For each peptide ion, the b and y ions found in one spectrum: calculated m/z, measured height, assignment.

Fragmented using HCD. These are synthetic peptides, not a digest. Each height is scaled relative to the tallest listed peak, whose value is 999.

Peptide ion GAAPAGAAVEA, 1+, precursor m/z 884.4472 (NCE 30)
200.103 <130> <b3>
297.156 <629> <b4>
368.193 <999> <b5>
425.214 <420> <b6>
496.251 <679> <b7>
567.289 <539> <b8>
666.357 <320> <b9>
685.352 <470> <y8>
756.389 <130> <y9>
795.400 <120> <b10>

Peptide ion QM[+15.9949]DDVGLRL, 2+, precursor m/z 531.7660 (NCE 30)
132.102 <20> <y1>
276.101 <60> <b2>
288.203 <150> <y2>
401.287 <70> <y3>
458.309 <999> <y4>
466.219 <200> <b8++>
467.737 <30> <y8++>
557.377 <350> <y5>
672.404 <180> <y6>
787.431 <460> <y7>
934.466 <50> <y8>

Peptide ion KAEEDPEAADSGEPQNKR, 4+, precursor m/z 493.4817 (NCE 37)
175.119 <130> <y1>
200.139 <30> <b2>
303.214 <40> <y2>
321.688 <390> <y5++>
329.182 <40> <b3>
335.656 <40> <b6++>
400.177 <20> <b7++>
414.720 <70> <y7++>
417.257 <90> <y3>
458.225 <290> <b4>
515.749 <210> <y9++>
545.315 <70> <y4>
551.268 <130> <y10++>
573.251 <609> <b5>
586.786 <100> <y11++>
642.368 <999> <y5>
651.308 <20> <y12++>
670.304 <70> <b6>
771.411 <60> <y6>
799.347 <250> <b7>
828.432 <120> <y7>
870.384 <60> <b8>
915.464 <100> <y8>
1030.491 <70> <y9>

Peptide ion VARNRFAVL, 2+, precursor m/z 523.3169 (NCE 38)
132.102 <657> <y1>
171.113 <457> <b2>
231.170 <485> <y2>
299.183 <999> <b5++>
327.214 <228> <b3>
372.717 <314> <b6++>
408.235 <685> <b7++>
438.264 <171> <y7++>
441.257 <114> <b4>
457.770 <400> <b8++>
473.783 <285> <y8++>
597.358 <57> <b5>
605.377 <171> <y5>
719.420 <542> <y6>
815.464 <86> <b7>

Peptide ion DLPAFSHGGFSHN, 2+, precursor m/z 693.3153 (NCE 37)
133.061 <162> <y1>
229.118 <297> <b2>
270.120 <770> <y2>
326.171 <391> <b3>
357.152 <364> <y3>
378.165 <297> <y7++>
397.208 <149> <b4>
421.681 <175> <y8++>
495.215 <297> <y9++>
504.220 <338> <y4>
530.733 <243> <y10++>
561.242 <324> <y5>
579.260 <729> <y11++>
618.263 <999> <y6>
755.322 <594> <y7>
842.354 <594> <y8>
882.410 <27> <b9>
989.422 <364> <y9>
1029.479 <40> <b10>
1060.459 <230> <y10>
1157.512 <270> <y11>